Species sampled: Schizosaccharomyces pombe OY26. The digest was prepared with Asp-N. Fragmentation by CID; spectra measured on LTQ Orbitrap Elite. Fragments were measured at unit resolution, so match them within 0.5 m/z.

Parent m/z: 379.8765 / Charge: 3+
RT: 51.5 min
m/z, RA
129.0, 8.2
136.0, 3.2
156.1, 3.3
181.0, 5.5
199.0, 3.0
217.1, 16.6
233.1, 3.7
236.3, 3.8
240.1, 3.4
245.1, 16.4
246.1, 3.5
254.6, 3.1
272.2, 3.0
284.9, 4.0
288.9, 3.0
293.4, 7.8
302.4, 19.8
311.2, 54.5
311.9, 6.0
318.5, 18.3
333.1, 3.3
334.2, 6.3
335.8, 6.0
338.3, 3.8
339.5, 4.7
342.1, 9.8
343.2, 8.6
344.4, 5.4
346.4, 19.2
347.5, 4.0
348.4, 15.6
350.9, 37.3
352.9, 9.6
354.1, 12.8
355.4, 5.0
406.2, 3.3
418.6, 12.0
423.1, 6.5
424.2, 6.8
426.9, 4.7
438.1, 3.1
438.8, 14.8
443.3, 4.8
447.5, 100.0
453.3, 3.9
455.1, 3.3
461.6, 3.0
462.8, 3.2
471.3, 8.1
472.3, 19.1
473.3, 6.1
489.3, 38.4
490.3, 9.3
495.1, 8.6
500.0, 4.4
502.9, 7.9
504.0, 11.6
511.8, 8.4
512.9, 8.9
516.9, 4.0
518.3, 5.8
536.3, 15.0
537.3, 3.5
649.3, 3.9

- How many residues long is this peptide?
  The peptide is 9 residues long.

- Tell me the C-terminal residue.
  L/I (leucine or isoleucine).

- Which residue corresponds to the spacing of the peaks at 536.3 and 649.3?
  Gap of 113.0 observed, consistent with residue mass 113.1 for leucine or isoleucine (L/I).

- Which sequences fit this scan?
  {"DEKYIQKTL": 0.99}

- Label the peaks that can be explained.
  136.0 imm. Y | 217.1 a2+ | 233.1 y2+ | 245.1 b2+ or y4++ | 447.5 y7++ | 472.3 y4-NH3+ | 473.3 y4-NH3+ isotope | 489.3 y4+ | 490.3 y4+ isotope | 504.0 b8++ | 511.8 y8++ | 536.3 b4+ | 537.3 b4+ isotope | 649.3 b5+

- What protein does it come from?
  Aminopeptidase 1 (ape1, Q9USX1), residues 755 to 763.